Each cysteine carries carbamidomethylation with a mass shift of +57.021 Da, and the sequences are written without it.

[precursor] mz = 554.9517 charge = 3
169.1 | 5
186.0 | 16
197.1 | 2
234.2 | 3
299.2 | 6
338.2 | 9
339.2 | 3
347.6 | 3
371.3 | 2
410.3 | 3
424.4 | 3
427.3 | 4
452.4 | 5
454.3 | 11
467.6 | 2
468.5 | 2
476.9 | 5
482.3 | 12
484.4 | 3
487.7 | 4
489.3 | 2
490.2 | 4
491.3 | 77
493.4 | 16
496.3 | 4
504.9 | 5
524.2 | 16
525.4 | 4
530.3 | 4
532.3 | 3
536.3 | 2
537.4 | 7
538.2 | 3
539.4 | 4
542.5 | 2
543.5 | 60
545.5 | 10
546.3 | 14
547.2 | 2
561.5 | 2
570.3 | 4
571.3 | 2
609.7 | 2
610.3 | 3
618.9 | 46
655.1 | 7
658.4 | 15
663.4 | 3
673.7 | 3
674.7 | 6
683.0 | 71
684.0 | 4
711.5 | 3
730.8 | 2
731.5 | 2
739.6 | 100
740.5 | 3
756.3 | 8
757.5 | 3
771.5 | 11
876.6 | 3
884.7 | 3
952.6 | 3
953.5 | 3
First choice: GQLQQRPVTMGEYR, 99%
Elemental formula: C70H115N23O22S
Theoretical neutral mass: 1661.8308 Da
Share of listed intensity explained: 51%
Organism: Trypanosoma brucei
Order not shown by the fragments: G1-Q2, Q5-R6, P7-V8, G11-E12, Y13-R14
Peak annotations:
| m/z | ion |
|---|---|
| 169.1 | b2-NH3 |
| 186.0 | b2 |
| 299.2 | b3 |
| 338.2 | y2 |
| 427.3 | b4 |
| 454.3 | b8^2 |
| 476.9 | y8^2 |
| 493.4 | y12^3 |
| 504.9 | b9^2 |
| 524.2 | y4 |
| 570.3 | b10^2 |
| 618.9 | y10^2 |
| 663.4 | b12^2 |
| 683.0 | y11^2 |
| 711.5 | b6 |
| 739.6 | y12^2 |
| 756.3 | y6 |
| 757.5 | y6 13C |

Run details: Sample: Trypanosoma brucei brucei TREU927. Recorded for this sample: strain: TREU927; material: affinity-purified mitoribosomal small subunit assembly intermediate. The digestion used trypsin. These spectra were measured on LTQ Orbitrap Elite. Expect fragment mass errors of up to 0.5 m/z.